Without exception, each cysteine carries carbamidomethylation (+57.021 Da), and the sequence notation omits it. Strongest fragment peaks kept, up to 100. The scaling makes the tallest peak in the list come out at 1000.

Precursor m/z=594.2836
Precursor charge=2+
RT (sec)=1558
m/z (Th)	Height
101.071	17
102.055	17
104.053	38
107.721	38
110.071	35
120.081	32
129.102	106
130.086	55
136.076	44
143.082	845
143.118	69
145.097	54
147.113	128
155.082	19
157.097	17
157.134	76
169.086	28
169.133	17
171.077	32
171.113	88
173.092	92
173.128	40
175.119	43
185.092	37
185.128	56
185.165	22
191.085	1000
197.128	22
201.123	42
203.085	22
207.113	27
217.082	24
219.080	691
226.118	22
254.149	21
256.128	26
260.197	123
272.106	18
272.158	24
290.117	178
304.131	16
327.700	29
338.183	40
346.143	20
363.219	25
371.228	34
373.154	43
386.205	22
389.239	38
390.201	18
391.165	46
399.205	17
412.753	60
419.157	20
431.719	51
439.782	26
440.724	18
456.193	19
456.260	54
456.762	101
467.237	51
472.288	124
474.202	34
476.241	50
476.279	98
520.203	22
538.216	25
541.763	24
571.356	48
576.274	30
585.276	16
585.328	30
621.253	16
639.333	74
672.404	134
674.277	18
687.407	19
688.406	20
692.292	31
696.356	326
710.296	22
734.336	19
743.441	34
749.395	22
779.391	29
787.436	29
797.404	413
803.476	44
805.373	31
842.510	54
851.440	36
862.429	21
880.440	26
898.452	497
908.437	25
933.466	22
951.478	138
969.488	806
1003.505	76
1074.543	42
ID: SMATTGYSELK (secure, 99%)
Mods: none | Chemical formula: C50H82N12O19S | Precursor mass error: -1.1 ppm | Explained intensity: 62% | Cleavages seen: 8 of 10 | Residues the ladder does not order: S1-M2, Y7-S8
Fragment assignments: 147.113 is y1, 260.197 is y2, 389.239 is y3, 639.333 is y5, 696.356 is y6, 797.404 is y7, 399.205 is y7++, 898.452 is y8, 969.488 is y9, 219.080 is b2, 290.117 is b3, 391.165 is b4, 129.102 is y1-H2O, 130.086 is y1-NH3, 371.228 is y3-H2O, 779.391 is y7-H2O, 390.201 is y7-H2O++, 880.440 is y8-H2O, 440.724 is y8-H2O++, 951.478 is y9-H2O, 476.241 is y9-H2O++, 541.763 is y10-H2O++, 272.106 is b3-H2O, 373.154 is b4-H2O, 474.202 is b5-H2O, 191.085 is a2, 585.276 is parent-H2O++, 145.097 is int. AT-CO, 155.082 is int. AT-H2O, 173.092 is int. AT, 203.085 is int. MA, 217.082 is int. SE, 304.131 is int. MAT, 102.055 is immonium E, 104.053 is immonium M, 136.076 is immonium Y

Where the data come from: Digestion of the proteins employed trypsin. Recorded with HCD fragmentation (instrument: Orbitrap Exploris 480).